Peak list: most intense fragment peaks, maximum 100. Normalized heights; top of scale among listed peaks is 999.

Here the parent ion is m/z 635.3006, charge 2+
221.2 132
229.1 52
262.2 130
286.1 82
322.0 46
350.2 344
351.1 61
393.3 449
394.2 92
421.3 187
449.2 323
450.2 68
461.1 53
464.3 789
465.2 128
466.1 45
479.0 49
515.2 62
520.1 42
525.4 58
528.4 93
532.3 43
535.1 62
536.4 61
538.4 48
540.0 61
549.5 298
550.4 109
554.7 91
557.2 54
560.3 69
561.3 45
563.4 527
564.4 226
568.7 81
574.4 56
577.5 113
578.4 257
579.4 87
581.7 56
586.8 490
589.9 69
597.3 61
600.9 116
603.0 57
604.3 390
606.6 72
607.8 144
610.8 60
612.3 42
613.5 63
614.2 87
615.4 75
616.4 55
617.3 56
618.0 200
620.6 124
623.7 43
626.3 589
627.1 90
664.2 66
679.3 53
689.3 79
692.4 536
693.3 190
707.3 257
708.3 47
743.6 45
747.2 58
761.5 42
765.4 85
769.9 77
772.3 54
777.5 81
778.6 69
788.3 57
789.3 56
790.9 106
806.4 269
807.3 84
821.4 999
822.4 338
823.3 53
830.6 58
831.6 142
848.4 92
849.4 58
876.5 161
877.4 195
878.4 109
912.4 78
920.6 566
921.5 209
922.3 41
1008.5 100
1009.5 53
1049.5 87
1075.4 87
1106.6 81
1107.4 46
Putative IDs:
#1 YGEVEEVAMSR (very high, 99%)
PTMs: none; Elemental formula: C53H84N14O20S; Calculated mass: 1268.5707 Da; Precursor error: +12.5 ppm; Share of listed intensity explained: 61%; Cleavages seen: 9 of 10; Order not fixed by the main ion series: S10-R11
Fragment matches: 221.2 is b2, 262.2 is y2, 350.2 is b3, 351.1 is b3 isotope, 393.3 is y3, 394.2 is y3 isotope, 421.3 is a4, 449.2 is b4, 450.2 is b4 isotope, 464.3 is y4, 465.2 is y4 isotope, 560.3 is b5-H2O, 563.4 is y5, 564.4 is y5 isotope, 578.4 is b5, 579.4 is b5 isotope, 626.3 is parent-H2O^2, 679.3 is a6, 689.3 is b6-H2O, 692.4 is y6, 693.3 is y6 isotope, 707.3 is b6, 708.3 is b6 isotope, 788.3 is b7-H2O, 806.4 is b7, 807.3 is b7 isotope, 821.4 is y7, 822.4 is y7 isotope, 877.4 is b8, 878.4 is b8 isotope, 920.6 is y8, 921.5 is y8 isotope, 1008.5 is b9, 1009.5 is b9 isotope, 1049.5 is y9, 1106.6 is y10, 1107.4 is y10 isotope

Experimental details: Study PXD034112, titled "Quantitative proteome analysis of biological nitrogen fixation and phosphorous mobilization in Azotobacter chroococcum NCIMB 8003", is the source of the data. Label-free quantitative proteomics of the free-living diazotroph Azotobacter chroococcum grown under nitrogen-fixing (diazotrophic) and/or phosphorus-mobilizing conditions. Cells were sampled at matched growth and consumption rates to compare proteome changes between conditions. The dataset was later reanalysed to test how statistical methods affect functional enrichment. Recorded for this sample: organism: Azotobacter chroococcum; strain: NCIMB 8003; material: cells. Protease for the digest: trypsin. Spectra from Orbitrap Fusion, fragmentation method CID. Fragment m/z values are accurate only to about 0.5.